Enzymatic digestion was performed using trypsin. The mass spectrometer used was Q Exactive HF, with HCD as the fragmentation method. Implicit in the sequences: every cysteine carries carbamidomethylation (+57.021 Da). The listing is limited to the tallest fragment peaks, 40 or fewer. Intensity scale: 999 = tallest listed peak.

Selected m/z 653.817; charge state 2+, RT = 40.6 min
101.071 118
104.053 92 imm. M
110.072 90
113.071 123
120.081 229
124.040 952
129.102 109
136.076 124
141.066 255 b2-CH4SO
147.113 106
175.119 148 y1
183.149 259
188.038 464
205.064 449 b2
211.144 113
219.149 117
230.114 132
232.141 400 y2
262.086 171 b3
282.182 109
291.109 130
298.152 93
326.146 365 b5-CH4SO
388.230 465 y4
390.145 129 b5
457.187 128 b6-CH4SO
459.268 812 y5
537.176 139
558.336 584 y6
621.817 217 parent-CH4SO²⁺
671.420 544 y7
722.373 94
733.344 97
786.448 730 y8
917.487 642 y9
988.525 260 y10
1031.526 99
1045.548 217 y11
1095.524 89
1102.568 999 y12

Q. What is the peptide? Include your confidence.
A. GM(ox)GGAMDLVAGVGR
How sure: very high, 99%
Lower-ranked matches: -

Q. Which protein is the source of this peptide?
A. CoA transferase subunit B (H16_A1332, Q0KBZ9), residues 125 to 138.